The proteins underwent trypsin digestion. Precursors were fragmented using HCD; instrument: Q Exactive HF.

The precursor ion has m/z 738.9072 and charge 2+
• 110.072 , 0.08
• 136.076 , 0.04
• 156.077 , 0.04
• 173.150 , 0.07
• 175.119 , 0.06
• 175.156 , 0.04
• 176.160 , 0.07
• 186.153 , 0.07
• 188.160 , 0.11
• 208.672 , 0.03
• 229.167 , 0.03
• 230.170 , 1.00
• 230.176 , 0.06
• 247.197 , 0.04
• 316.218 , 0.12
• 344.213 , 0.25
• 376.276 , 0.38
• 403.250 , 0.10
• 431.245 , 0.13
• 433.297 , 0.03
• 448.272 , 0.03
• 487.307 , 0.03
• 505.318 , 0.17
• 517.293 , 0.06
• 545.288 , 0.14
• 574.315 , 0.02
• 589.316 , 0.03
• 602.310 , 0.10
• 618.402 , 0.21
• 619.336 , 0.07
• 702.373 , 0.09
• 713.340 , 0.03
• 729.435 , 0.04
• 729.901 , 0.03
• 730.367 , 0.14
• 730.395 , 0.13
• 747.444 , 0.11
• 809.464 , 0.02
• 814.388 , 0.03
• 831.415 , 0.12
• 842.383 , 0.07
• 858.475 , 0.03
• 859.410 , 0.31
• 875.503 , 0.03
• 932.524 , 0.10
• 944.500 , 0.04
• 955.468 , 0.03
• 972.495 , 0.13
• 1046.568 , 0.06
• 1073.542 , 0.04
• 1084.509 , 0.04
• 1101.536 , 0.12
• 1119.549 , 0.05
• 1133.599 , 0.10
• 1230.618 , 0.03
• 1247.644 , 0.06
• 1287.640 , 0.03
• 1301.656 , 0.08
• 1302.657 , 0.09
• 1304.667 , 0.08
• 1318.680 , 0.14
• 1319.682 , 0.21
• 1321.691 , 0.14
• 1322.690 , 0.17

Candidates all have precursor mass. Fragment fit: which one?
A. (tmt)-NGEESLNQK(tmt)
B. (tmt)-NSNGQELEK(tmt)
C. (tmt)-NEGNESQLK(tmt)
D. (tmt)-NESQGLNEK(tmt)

(tmt)-NSNGQELEK(tmt), listed as B. Ion matches (b and y): 4 for A, 16 for B, 4 for C and 6 for D.

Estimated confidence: 0.99
Fragment assignments: {"376.276": "y1", "505.318": "y2", "618.402": "y3", "747.444": "y4", "875.503": "y5", "932.524": "y6", "1046.568": "y7", "1133.599": "y8", "344.213": "b1", "431.245": "b2", "545.288": "b3", "602.310": "b4", "730.367": "b5", "859.410": "b6", "972.495": "b7", "1101.536": "b8", "487.307": "y2-H2O", "729.435": "y4-H2O", "858.475": "y5-NH3", "713.340": "b5-NH3", "842.383": "b6-NH3", "955.468": "b7-NH3", "1084.509": "b8-NH3", "316.218": "a1", "403.250": "a2", "517.293": "a3", "574.315": "a4", "702.373": "a5", "831.415": "a6", "944.500": "a7", "1073.542": "a8", "729.901": "prec-H2O^2", "730.395": "prec-NH3^2", "230.170": "tag ion"}